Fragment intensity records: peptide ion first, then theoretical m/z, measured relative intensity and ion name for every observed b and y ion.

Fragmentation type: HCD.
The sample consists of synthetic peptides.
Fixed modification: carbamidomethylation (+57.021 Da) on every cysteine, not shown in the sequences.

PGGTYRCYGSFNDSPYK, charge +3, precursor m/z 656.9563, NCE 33
147.113 [24] y1+
155.081 [17] b2+
212.103 [8] b3+
310.176 [16] y2+
313.151 [3] b4+
316.661 [3] b6++
396.677 [3] b7++
407.229 [50] y3+
494.261 [38] y4+
506.719 [2] b9++
550.235 [8] b10++
609.288 [7] y5+
623.769 [2] b11++
632.315 [4] b6+
680.791 [5] b12++
723.331 [12] y6+
738.304 [19] b13++
747.328 [2] y12++
781.820 [7] b14++
792.346 [2] b7+
828.859 [5] y13++
870.399 [12] y7+
879.383 [3] y14++
907.894 [22] y15++
936.404 [100] y16++
955.409 [3] b8+
957.431 [6] y8+
1012.431 [5] b9+
1014.453 [9] y9+
1099.463 [6] b10+
1177.516 [2] y10+
1246.531 [2] b11+
1337.547 [2] y11+

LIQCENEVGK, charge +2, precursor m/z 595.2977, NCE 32
147.113 [11] y1+
204.134 [77] y2+
227.175 [52] b2+
303.203 [34] y3+
355.234 [16] b3+
432.245 [14] y4+
482.214 [30] y8++
515.265 [2] b4+
538.756 [11] y9++
546.288 [31] y5+
675.331 [35] y6+
758.350 [1] b6+
835.361 [94] y7+
887.393 [3] b7+
963.420 [100] y8+
986.461 [1] b8+
1076.504 [10] y9+

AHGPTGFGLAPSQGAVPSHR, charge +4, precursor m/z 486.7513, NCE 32
175.119 [9] y1+
209.103 [5] b2+
248.635 [20] y4++
266.125 [3] b3+
312.178 [4] y2+
334.661 [3] b7++
345.849 [5] y10+++
362.198 [1] y7++
363.172 [5] b8++
369.528 [1] y11+++
399.210 [9] y3+
419.714 [3] b9++
426.228 [5] y8++
426.230 [5] y13+++
464.225 [1] b5+
469.744 [7] y9++
496.263 [100] y4+
518.270 [58] y10++
521.247 [18] b6+
553.789 [17] y11++
595.331 [17] y5+
611.304 [3] b13++
638.841 [1] y13++
639.815 [1] b14++
666.368 [10] y6+
668.315 [8] b7+
723.390 [39] y7+
725.337 [61] b8+
838.421 [27] b9+
851.448 [15] y8+
909.458 [12] b10+
938.480 [24] y9+
1035.533 [5] y10+

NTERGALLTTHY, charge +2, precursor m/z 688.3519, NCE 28
182.081 [10] y1+
216.098 [3] b2+
319.140 [66] y2+
420.188 [22] y3+
428.238 [4] b8++
478.762 [3] b9++
501.242 [4] b4+
516.285 [5] y9++
521.235 [18] y4+
597.815 [38] b11++
629.300 [5] b6+
634.320 [7] y5+
742.384 [12] b7+
747.404 [4] y6+
855.468 [29] b8+
875.462 [4] y8+
956.516 [30] b9+
1057.564 [100] b10+

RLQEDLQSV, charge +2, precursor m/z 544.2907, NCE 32
118.086 [19] y1+
205.118 [47] y2+
270.192 [4] b2+
321.664 [4] b5++
378.206 [3] b6++
398.251 [11] b3+
527.294 [13] b4+
642.321 [100] b5+
755.405 [53] b6+
883.463 [63] b7+
970.495 [8] b8+

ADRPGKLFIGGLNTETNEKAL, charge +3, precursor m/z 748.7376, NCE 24
132.102 [14] y1+
203.139 [26] y2+
331.234 [31] y3+
343.172 [48] b3+
369.716 [8] b7++
443.251 [41] b8++
453.232 [3] y8++
460.277 [9] y4+
497.247 [6] b5+
499.793 [67] b9++
510.254 [3] y9++
528.303 [16] b10++
556.814 [19] b11++
574.320 [10] y5+
613.356 [42] b12++
623.817 [4] y12++
625.342 [27] b6+
670.378 [46] b13++
675.367 [33] y6+
680.359 [4] y13++
720.902 [28] b14++
738.426 [30] b7+
753.894 [7] y14++
785.423 [53] b15++
804.410 [19] y7+
835.947 [34] b16++
885.494 [27] b8+
892.968 [31] b17++
905.457 [24] y8+
951.520 [7] y18++
957.489 [100] b18++
998.578 [15] b9+
1019.500 [41] y9+
1021.537 [28] b19++
1055.600 [7] b10+
1057.055 [5] b20++
1112.621 [9] b11+
1132.584 [7] y10+
1189.606 [17] y11+
1225.705 [8] b12+
1246.627 [47] y12+
1339.748 [4] b13+
1359.711 [7] y13+